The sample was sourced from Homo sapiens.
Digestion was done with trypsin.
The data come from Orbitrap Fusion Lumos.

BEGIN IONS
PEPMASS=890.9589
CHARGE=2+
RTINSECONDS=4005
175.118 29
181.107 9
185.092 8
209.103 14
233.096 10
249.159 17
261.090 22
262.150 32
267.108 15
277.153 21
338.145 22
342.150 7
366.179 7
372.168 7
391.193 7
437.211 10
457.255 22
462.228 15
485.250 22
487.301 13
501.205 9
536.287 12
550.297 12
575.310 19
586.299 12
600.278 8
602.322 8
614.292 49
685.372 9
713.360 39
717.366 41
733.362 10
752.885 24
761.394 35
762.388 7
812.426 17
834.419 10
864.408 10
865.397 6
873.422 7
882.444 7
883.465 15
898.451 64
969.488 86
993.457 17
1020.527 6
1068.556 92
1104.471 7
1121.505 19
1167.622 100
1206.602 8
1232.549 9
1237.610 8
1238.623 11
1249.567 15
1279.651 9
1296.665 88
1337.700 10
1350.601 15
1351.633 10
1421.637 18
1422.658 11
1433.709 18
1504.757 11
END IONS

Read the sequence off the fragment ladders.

Neutral mass 1779.903 Da (precursor m/z 890.9589, 2+).

y ions in order from the C-terminus, measured from water plus a proton (19.018):
y1 175.118: +156.100 = R
y2 262.150: +87.032 = S
y3 391.193: +129.043 = E
y4 462.228: +71.035 = A
y5 575.310: +113.082 = L/I
y6 761.394: +186.084 = W
y7 898.451: +137.057 = H
y8 969.488: +71.037 = A
y9 1068.556: +99.068 = V
y10 1167.622: +99.066 = V
y11 1296.665: +129.043 = E
y13 1504.757: +208.092 = perhaps A + H (order unknown)
Difference between MH+ and the last y ion: 276.15 = perhaps L/I + Y (order unknown)

b series, N-terminal residue first, counted from a proton (1.007):
b2 277.153: +276.146 = perhaps L/I + Y (order unknown)
b4 485.250: +208.097 = perhaps A + H (order unknown)
b5 614.292: +129.042 = E
b6 713.360: +99.068 = V
b7 812.426: +99.066 = V
b8 883.465: +71.039 = A
b9 1020.527: +137.062 = H
b10 1206.602: +186.075 = W

Together the steps give <gap 276.146><gap 208.097>EVVAHWLAESR, with each open stretch written as its mass. Mass does not tell L from I, so L stands for either.

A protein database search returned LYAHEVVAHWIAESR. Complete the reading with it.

Gap 276.146 -> LY (276.147)
Gap 208.097 -> AH (208.096)
The whole peptide comes to 1779.906 Da, against 1779.903 measured.

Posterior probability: 99%
Peaks accounted for:
* 175.12 = y1
* 262.15 = y2
* 391.19 = y3
* 462.23 = y4
* 575.31 = y5
* 761.39 = y6
* 898.45 = y7
* 969.49 = y8
* 1068.56 = y9
* 1167.62 = y10
* 1296.67 = y11
* 717.37 = y12++
* 1504.76 = y13
* 752.89 = y13++
* 834.42 = y14++
* 277.15 = b2
* 485.25 = b4
* 614.29 = b5
* 713.36 = b6
* 812.43 = b7
* 883.47 = b8
* 1020.53 = b9
* 1206.60 = b10
* 1279.65 = y11-NH3
* 249.16 = a2
* 457.26 = a4
* 586.30 = a5
* 882.44 = precursor-NH3++
* 181.11 = int(AH-CO)
* 209.10 = int(AH)
* 267.11 = int(HE)
* 338.15 = int(AHE)
* 366.18 = int(HEV)
* 372.17 = int(YAH)
* 437.21 = int(AHEV)
* 501.21 = int(YAHE)
Probable co-eluting peptide: EMVATQQEMMDAQLR/2 at m/z 890.90, with b2 261.09, y4 487.30, y5 602.32, y6 733.36, y7 864.41, y9 1121.51, y10 1249.57